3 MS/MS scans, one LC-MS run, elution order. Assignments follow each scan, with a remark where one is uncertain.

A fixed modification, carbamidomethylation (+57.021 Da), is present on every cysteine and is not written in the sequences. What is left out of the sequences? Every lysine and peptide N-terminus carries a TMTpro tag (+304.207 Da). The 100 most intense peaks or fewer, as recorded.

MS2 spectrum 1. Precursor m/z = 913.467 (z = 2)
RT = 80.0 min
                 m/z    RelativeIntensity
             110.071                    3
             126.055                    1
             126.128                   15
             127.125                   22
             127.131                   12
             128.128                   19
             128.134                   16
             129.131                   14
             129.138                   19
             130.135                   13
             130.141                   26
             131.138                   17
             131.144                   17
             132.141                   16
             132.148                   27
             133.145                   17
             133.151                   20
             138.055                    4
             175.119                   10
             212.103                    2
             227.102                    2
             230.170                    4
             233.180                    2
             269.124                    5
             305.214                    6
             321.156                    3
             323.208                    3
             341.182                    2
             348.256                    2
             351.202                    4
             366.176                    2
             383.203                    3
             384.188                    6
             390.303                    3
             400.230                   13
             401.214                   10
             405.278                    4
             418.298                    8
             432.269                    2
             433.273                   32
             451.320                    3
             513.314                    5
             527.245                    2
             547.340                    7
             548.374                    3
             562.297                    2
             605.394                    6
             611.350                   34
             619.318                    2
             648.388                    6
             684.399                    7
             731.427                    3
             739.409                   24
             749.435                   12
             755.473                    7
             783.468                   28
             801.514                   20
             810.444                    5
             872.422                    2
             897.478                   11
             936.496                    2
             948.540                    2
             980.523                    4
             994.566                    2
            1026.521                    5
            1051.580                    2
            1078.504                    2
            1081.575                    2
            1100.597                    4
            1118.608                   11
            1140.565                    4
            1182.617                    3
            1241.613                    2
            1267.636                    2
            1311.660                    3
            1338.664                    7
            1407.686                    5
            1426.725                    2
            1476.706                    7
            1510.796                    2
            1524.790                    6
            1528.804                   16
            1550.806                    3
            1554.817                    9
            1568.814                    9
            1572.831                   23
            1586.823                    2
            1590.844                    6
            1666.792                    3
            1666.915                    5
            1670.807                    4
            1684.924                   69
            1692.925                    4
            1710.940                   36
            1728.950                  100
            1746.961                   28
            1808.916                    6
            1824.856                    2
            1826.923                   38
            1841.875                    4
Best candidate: LETTPTTS(ph)PLPER (likely); alternatively LETTPT(ph)TSPLPER (unlikely); alternatively LETTPTT(ph)SPLPER (unlikely)
Localization is not certain.
Precursor neutral mass: 1824.919 Da
Peaks accounted for under the best match:
y1: 175.119
y3: 401.214
y5: 611.350
b1: 418.298
b2: 547.340
b3: 648.388
b4: 749.435
y3-H2O: 383.203
y3-NH3: 384.188
b4-H2O: 731.427
a1: 390.303
intact tag: 305.214
tag reporter: 126.128
tag reporter: 127.125
tag reporter: 127.131
tag reporter: 128.128
tag reporter: 128.134
tag reporter: 129.131
tag reporter: 129.138
tag reporter: 130.135
tag reporter: 130.141
tag reporter: 131.138
tag reporter: 131.144
tag reporter: 132.141
tag reporter: 132.148
tag reporter: 133.145
tag reporter: 133.151

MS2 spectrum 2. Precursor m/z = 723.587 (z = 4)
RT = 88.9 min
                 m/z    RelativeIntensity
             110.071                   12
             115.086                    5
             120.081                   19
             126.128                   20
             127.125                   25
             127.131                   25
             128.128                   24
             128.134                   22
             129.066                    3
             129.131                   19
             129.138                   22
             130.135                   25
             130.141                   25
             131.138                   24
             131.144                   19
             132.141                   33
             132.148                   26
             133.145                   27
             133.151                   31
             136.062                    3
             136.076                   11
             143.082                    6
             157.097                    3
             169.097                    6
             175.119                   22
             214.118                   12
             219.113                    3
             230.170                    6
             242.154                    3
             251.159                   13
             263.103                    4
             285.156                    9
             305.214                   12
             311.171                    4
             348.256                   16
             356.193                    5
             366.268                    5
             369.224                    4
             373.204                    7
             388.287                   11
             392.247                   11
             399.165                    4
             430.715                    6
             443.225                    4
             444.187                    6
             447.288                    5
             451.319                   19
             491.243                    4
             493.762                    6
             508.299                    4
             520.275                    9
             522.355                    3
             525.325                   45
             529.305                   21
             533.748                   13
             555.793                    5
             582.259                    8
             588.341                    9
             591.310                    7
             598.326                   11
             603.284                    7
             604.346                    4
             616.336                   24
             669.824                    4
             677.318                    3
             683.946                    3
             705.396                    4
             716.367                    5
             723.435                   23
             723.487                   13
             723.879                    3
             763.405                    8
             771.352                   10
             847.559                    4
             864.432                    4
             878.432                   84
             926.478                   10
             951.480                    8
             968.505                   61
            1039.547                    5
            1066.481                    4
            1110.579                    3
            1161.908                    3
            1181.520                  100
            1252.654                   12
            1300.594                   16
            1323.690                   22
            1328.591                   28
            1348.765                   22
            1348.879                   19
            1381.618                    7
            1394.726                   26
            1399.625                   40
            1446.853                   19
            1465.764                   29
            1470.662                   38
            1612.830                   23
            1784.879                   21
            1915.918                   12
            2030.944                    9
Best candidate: SHSFDMGDFAAAAAAAPGGYS(ph)PPRR (confident)
PTMs: phosphorylation on S21 | Chemical formula: C117[13C]7H185N34[15N]2O40PS | Source protein: Leucine-rich repeat and fibronectin type-III domain-containing protein 2 (Lrfn2, Q460M5) | Position in protein: 722-746 | Precursor neutral mass: 2890.319 Da | Order taken from the database: M6-G7, A13-S21, P22-R24
Peaks accounted for:
y1: 175.119
y4: 525.325
b1: 392.247
b2: 529.305
b3: 616.336
b4: 763.405
b5: 878.432
b7++: 533.748
b8: 1181.520
b9: 1328.591
b10: 1399.625
b11: 1470.662
b12++: 771.352
y4-NH3: 508.299
y9-H3PO4: 968.505
y10-H3PO4: 1039.547
y10-H3PO4++: 520.275
y11-H3PO4: 1110.579
y11-H3PO4++: 555.793
y12-H3PO4++: 591.310
y13-H3PO4: 1252.654
y14-H3PO4: 1323.690
y15-H3PO4: 1394.726
y16-H3PO4: 1465.764
y17-H3PO4: 1612.830
y18-H3PO4++: 864.432
y19-H3PO4: 1784.879
y20-H3PO4: 1915.918
y21-H3PO4: 2030.944
b3-H2O: 598.326
b4-H2O++: 373.204
b5-H2O++: 430.715
b8-H2O++: 582.259
b10-H2O: 1381.618
a3: 588.341
a9: 1300.594
internal AA-CO: 115.086
internal AA: 143.082
internal AP: 169.097
internal AAA: 214.118
internal FA: 219.113
internal FD: 263.103
internal AAAA: 285.156
internal AAAP: 311.171
imm(H): 110.071
imm(F): 120.081
imm(Y): 136.076
intact tag: 305.214
tag reporter: 126.128
tag reporter: 127.125
tag reporter: 127.131
tag reporter: 128.128
tag reporter: 128.134
tag reporter: 129.131
tag reporter: 129.138
tag reporter: 130.135
tag reporter: 130.141
tag reporter: 131.138
tag reporter: 131.144
tag reporter: 132.141
tag reporter: 132.148
tag reporter: 133.145
tag reporter: 133.151

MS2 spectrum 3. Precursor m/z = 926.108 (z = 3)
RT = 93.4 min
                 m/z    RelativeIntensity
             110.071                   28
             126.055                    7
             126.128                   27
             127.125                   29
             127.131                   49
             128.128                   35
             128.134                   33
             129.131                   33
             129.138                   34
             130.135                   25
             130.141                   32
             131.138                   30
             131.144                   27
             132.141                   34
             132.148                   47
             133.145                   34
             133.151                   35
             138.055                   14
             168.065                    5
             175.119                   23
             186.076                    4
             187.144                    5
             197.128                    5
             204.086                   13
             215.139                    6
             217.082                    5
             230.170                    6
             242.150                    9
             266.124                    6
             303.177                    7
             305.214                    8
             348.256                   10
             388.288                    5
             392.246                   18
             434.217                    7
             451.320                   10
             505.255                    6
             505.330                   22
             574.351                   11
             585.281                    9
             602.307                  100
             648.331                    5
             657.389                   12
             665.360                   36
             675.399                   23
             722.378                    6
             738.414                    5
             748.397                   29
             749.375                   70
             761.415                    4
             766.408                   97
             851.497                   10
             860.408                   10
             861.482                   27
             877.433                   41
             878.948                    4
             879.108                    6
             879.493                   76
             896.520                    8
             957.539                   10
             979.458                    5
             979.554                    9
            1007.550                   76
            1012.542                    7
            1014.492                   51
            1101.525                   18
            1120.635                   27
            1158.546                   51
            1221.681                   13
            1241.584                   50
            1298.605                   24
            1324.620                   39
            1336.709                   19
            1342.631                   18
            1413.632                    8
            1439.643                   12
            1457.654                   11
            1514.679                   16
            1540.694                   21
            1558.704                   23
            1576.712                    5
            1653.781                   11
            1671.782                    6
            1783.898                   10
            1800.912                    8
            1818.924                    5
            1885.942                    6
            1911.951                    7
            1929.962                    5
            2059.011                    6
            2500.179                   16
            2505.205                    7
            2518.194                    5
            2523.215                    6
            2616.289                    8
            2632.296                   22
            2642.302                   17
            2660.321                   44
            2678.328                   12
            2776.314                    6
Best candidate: SICTLQITDTT(ph)GSHQFPAMQR (probable); alternatively SICTLQITDT(ph)TGSHQFPAMQR (unlikely)
Localization is not certain.
PTMs: phosphorylation on T11 | Chemical formula: C108[13C]7H188N31[15N]2O40PS2 | Precursor neutral mass: 2775.302 Da | Order taken from the database: T10-T11
Peaks accounted for under the best match:
y1: 175.119
y2: 303.177
y3: 434.217
y4: 505.255
y5: 602.307
y6: 749.375
y7: 877.433
y8: 1014.492
y9: 1101.525
y10: 1158.546
b1: 392.246
b2: 505.330
b3: 665.360
b4: 766.408
b5: 879.493
b6: 1007.550
b7: 1120.635
b8: 1221.681
b9: 1336.709
y5-NH3: 585.281
y7-NH3: 860.408
y11-H3PO4: 1241.584
y12-H3PO4: 1342.631
y13-H3PO4: 1457.654
y14-H3PO4: 1558.704
y15-H3PO4: 1671.782
b4-H2O: 748.397
b5-H2O: 861.482
b15-H3PO4: 1929.962
a4: 738.414
a5: 851.497
a6: 979.554
parent: 2776.314
internal TL-CO: 187.144
internal TL-H2O: 197.128
internal TL: 215.139
internal TD: 217.082
internal LQ: 242.150
internal HQ: 266.124
imm(H): 110.071
intact tag: 305.214
tag reporter: 126.128
tag reporter: 127.125
tag reporter: 127.131
tag reporter: 128.128
tag reporter: 128.134
tag reporter: 129.131
tag reporter: 129.138
tag reporter: 130.135
tag reporter: 130.141
tag reporter: 131.138
tag reporter: 131.144
tag reporter: 132.141
tag reporter: 132.148
tag reporter: 133.145
tag reporter: 133.151

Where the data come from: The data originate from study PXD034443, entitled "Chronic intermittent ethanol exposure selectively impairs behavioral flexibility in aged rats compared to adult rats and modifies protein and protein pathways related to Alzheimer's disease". Sample organism: Rattus norvegicus. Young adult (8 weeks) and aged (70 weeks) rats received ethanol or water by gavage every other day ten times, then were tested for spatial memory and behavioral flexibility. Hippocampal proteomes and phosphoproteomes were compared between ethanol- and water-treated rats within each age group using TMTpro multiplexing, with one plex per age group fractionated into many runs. Experimental condition: material: hippocampus; time: aged (70 weeks old at start); extract: phosphopeptide enrichment; tmt mix: ethanol gavage and water gavage rats; fraction: 5. Protein digestion was performed with trypsin. Acquisition was done on Q Exactive HF.